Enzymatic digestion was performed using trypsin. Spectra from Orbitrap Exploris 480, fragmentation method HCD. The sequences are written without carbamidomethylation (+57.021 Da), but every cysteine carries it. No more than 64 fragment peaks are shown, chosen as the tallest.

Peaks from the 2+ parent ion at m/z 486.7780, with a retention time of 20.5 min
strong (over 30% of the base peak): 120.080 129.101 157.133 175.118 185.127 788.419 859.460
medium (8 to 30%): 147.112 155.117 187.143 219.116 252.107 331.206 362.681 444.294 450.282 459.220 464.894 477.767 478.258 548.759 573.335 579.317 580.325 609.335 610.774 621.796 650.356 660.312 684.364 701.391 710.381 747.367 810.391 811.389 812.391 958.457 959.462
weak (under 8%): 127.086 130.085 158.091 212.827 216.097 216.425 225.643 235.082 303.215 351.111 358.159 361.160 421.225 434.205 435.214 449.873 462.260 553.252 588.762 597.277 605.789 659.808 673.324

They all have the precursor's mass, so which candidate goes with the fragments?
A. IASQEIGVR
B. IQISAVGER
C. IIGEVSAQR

A, which is IASQEIGVR. Series b and y, matched ions: 8 for A, 2 for B and 2 for C.

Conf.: secure
Explained peaks: {"y1": 175.118, "y3": 331.206, "y4": 444.294, "y5": 573.335, "y6": 701.391, "y7": 788.419, "y8": 859.460, "b2": 185.127, "y1-NH3": 158.091, "y6-NH3": 684.364, "y8-H2O^2+": 421.225, "a2": 157.133, "precursor-H2O^2+": 477.767, "precursor-NH3^2+": 478.258, "internal SQ": 216.097}